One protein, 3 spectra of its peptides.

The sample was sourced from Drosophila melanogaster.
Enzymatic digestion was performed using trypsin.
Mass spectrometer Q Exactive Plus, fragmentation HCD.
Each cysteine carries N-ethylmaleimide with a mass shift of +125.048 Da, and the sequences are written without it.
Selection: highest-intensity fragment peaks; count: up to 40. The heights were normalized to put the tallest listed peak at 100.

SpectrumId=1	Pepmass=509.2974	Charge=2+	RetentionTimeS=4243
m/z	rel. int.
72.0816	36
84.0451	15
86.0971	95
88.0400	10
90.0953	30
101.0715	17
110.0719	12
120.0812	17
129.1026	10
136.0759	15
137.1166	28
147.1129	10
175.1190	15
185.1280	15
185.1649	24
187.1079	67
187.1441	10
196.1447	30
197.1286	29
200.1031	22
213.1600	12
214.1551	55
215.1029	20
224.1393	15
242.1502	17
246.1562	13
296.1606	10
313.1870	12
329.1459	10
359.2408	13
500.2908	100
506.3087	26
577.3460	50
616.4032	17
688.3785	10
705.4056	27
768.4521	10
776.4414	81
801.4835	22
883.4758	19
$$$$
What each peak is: 175.1190 (y1 +R), 246.1562 (y2 +A), 359.2408 (y3 +L), 506.3087 (y4 +F), 577.3460 (y5 +A), 705.4056 (y6 +Q), 776.4414 (y7 +A), 242.1502 (b2 +QI), 313.1870 (b3 +A), 688.3785 (y6-NH3), 224.1393 (b2-H2O), 296.1606 (b3-NH3), 101.0715 (a1), 214.1551 (a2), 500.2908 (precursor-H2O++), 185.1280 (internal-IA), 200.1031 (internal-AQ), 84.0451 (immonium Q-NH3), 86.0971 (immonium L/I), 120.0812 (immonium F)
Likeliest peptide: QIAQAFLAR [confident, 99%]

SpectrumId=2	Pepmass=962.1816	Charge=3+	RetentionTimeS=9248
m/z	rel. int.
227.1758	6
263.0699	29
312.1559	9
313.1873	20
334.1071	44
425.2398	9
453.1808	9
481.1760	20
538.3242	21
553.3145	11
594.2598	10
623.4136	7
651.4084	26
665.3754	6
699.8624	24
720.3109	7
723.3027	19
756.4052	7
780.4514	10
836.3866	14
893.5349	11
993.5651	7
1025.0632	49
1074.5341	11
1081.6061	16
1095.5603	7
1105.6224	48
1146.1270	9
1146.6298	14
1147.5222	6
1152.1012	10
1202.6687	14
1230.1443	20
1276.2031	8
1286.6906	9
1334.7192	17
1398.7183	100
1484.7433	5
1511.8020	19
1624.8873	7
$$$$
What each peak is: 720.3109 (y6), 1074.5341 (y9 +QLI), 1398.7183 (y12 +PQV), 699.8624 (y12++), 1511.8020 (y13 +L), 756.4052 (y13++), 1624.8873 (y14 +L), 1025.0632 (y18++), 1081.6061 (y19++ +L), 1146.1270 (y20++ +E), 1202.6687 (y21++ +L), 1276.2031 (y22++ +F), 263.0699 (b2 +M[+15.9949]D), 334.1071 (b3 +A), 481.1760 (b4 +F), 594.2598 (b5 +L), 723.3027 (b6 +E), 836.3866 (b7 +L), 1334.7192 (y12-CH4SO), 453.1808 (a4), 227.1758 (internal-LL), 312.1559 (internal-PDV), 425.2398 (internal-LPDV), 538.3242 (internal-PDVLL), 651.4084 (internal-PDVLLL), 1146.6298 (y20++ isotope)
Likeliest peptide: M[+15.9949]DAFLELPDVLLLPQVQLIM[+15.9949]SSSHR [fairly confident, 90%]

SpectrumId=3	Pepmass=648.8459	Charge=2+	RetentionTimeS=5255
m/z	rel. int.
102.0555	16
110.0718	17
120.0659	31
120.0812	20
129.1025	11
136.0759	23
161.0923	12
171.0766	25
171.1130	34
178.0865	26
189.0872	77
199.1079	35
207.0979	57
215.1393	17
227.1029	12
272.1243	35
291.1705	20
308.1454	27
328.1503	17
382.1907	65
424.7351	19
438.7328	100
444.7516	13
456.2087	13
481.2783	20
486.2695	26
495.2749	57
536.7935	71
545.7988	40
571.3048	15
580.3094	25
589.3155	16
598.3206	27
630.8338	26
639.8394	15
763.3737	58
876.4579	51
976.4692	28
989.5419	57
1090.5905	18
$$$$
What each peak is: 120.0659 (y1 +T), 207.0979 (y2 +S), 308.1454 (y3 +T), 598.3206 (y11++), 199.1079 (b2 +TP), 328.1503 (b3 +E), 456.2087 (b4 +Q), 763.3737 (b7 +VAH), 382.1907 (b7++), 876.4579 (b8 +I), 438.7328 (b8++), 989.5419 (b9 +L), 495.2749 (b9++), 1090.5905 (b10 +T), 545.7988 (b10++), 589.3155 (b11++ +S), 102.0555 (y1-H2O), 189.0872 (y2-H2O), 486.2695 (b9-H2O++), 536.7935 (b10-H2O++), 580.3094 (b11-H2O++), 171.1130 (a2), 639.8394 (precursor-H2O++), 215.1393 (internal-LT), 227.1029 (internal-PE), 110.0718 (immonium H)
Likeliest peptide: TPEQVAHILTST [confident, 99%]

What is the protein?
Conserved oligomeric Golgi complex subunit 6 (Cog6, Q9V564).

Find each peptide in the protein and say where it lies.
QIAQAFLAR (130-138), MDAFLELPDVLLLPQVQLIMSSSHR (556-580), TPEQVAHILTST (619-630).

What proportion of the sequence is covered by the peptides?
Coverage 7% (46/630 residues).